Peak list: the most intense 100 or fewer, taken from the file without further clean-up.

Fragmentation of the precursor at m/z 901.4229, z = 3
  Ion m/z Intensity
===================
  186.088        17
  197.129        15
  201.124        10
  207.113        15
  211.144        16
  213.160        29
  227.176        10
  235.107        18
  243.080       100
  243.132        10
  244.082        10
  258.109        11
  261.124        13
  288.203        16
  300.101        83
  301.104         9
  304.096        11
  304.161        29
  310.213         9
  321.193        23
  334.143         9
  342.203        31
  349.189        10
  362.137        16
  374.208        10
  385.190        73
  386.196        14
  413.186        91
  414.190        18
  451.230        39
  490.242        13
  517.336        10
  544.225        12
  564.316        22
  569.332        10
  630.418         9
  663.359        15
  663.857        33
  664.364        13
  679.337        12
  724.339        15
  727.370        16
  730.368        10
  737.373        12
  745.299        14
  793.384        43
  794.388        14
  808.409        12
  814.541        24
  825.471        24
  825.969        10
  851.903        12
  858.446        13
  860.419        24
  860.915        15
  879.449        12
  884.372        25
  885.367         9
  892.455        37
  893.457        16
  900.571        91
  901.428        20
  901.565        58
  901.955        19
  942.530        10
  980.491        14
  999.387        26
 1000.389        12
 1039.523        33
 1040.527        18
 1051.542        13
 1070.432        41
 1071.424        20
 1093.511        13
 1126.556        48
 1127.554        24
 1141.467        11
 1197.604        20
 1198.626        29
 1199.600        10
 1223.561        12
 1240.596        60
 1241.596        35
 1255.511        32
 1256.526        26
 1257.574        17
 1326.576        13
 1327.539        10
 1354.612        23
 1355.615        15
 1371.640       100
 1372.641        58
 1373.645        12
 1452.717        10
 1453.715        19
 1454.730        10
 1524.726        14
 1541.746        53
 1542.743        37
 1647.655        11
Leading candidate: VIEINPYLLGTM[Dioxidation]AGGAADC[Carbamidomethyl]SFWER
How sure: fairly confident
Formula: C119H180N30O38S2 | Calculated monoisotopic mass: 2701.2516 Da | Cleavages seen: 15 of 23 | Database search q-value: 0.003 | Protein: Proteasome subunit beta type-5 (PSMB5, P28074) | Taxon: Homo sapiens | Measured neutral mass: 2701.247 Da
Peak identities: 304.161: y2, 490.242: y3, 724.339: y5, 884.372: y6, 999.387: y7, 1070.432: y8, 1141.467: y9, 1255.511: y11, 1326.576: y12, 745.299: y13^2, 1647.655: y15, 213.160: b2, 342.203: b3, 569.332: b5, 942.530: b8, 901.428: precursor^3, 885.367: y6 iso1, 1000.389: y7 iso1, 1256.526: y11 iso1

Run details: Species sampled: Homo sapiens. Peptides were produced with trypsin as the protease. Fragmentation: HCD; instrument: Q Exactive Plus.